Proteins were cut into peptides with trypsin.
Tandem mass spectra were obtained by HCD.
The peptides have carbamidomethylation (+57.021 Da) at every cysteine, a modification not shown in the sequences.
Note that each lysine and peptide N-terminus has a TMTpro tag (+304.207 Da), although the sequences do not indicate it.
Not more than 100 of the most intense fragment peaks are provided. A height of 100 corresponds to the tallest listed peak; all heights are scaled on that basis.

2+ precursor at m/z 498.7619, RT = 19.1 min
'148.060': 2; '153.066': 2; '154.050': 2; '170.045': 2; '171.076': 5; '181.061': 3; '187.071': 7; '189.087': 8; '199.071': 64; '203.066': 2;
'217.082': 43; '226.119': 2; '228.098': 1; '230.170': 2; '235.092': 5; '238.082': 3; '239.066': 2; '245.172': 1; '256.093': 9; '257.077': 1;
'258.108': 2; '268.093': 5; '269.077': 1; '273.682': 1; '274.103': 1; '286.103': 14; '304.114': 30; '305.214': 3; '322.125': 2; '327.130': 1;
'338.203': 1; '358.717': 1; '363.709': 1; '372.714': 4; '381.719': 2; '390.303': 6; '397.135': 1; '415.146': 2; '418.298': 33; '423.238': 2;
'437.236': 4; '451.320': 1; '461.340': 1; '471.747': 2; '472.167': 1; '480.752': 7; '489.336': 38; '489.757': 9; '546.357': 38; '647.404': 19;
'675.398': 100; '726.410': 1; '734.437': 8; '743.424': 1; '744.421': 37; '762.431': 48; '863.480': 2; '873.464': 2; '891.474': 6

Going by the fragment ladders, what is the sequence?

Neutral mass 995.509 Da (precursor m/z 498.7619, 2+).

b-ion ladder, read starting at the N-terminus, from a single proton (1.007):
b1 418.298: +417.291 = L/I with the terminal +304.21
b2 489.336: +71.038 = A
b3 546.357: +57.021 = G
b4 675.398: +129.041 = E
b5 762.431: +87.033 = S
b6 891.474: +129.043 = E
Interval from the last b ion to the full peptide (MH+ less H2O): 87.03 = S

Spectrum assigned to LAGESES (calc. 995.510 Da). Caveat: nothing in these steps tells L from I.

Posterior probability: 0.98
Fragment assignments: 187.071 = internal GE, 217.082 = y2-H2O, 235.092 = y2, 256.093 = internal GES-H2O, 258.108 = internal AGE, 274.103 = internal GES, 304.114 = y3-H2O, 305.214 = intact tag, 322.125 = y3, 390.303 = a1, 418.298 = b1, 461.340 = a2, 489.336 = b2, 489.757 = precursor-H2O++, 546.357 = b3, 647.404 = a4, 675.398 = b4, 734.437 = a5, 744.421 = b5-H2O, 762.431 = b5, 863.480 = a6, 873.464 = b6-H2O, 891.474 = b6